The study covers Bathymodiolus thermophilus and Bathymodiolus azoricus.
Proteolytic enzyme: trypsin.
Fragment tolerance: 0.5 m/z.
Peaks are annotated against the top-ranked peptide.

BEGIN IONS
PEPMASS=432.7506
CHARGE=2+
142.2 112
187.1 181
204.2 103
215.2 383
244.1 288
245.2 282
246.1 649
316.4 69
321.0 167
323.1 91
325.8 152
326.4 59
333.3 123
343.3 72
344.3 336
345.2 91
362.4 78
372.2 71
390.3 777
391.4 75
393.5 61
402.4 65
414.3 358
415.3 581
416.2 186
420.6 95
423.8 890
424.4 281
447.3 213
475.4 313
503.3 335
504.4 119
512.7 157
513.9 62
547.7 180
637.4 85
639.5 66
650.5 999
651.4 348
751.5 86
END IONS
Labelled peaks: 333.3 [y(3)], 390.3 [y(4)], 503.3 [y(5)], 650.5 [y(6)], 325.8 [y(6)²⁺], 751.5 [y(7)], 215.2 [b(2)], 362.4 [b(3)], 475.4 [b(4)], 316.4 [y(3)-NH3], 372.2 [y(4)-H2O], 344.3 [b(3)-H2O], 447.3 [a(4)], 423.8 [p-H2O²⁺], 391.4 [y(4) iso1], 504.4 [y(5) iso1], 651.4 [y(6) iso1]
Sequences that fit:
1. LTFIGTGR - 0.99
Chemical formula: C39H65N11O11
Precursor error: +0.2 ppm
Bonds covered: 5 of 7
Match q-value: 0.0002
Observed mass: 863.487 Da
Stretches of unproven order: T6-R8